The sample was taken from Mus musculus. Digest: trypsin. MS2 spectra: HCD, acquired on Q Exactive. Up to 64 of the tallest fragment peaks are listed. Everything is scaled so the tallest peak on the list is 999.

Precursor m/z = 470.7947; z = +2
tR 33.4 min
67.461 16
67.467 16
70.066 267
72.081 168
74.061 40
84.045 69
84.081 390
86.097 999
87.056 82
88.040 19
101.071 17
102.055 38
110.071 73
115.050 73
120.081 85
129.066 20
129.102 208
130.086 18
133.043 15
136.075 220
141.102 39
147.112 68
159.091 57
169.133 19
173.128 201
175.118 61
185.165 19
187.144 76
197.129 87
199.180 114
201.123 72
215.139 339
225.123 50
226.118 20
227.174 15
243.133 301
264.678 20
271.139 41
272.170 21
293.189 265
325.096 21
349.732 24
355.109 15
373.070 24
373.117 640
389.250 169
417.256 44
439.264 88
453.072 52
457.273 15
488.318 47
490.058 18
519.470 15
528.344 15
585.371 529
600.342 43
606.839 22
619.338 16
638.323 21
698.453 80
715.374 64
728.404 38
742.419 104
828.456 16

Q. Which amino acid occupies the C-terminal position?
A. K = lysine.

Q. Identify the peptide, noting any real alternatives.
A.
1. ELLPVK[GG]K	near certain, 99%

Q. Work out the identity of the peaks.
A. 70.07: P immonium; 72.08: V immonium; 84.05: E-H2O immonium; 84.08: K-NH3 immonium; 86.10: L/I immonium; 102.06: a1; 129.10: y1-H2O; 130.09: y1-NH3; 147.11: y1; 169.13: PV-CO internal; 197.13: PV internal; 199.18: LL-CO internal; 215.14: a2; 225.12: b2-H2O; 227.17: LL internal; 243.13: b2; 293.19: y4²⁺; 349.73: y5²⁺; 389.25: y2; 439.26: PVK[GG] internal; 488.32: y3; 585.37: y4; 698.45: y5

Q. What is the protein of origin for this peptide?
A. ATP-dependent RNA helicase A (Dhx9, O70133), residues 388 to 394.

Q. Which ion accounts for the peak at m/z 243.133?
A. The peak at m/z 243.133 belongs to b2, i.e. the first 2 residues (EL), charge 1+.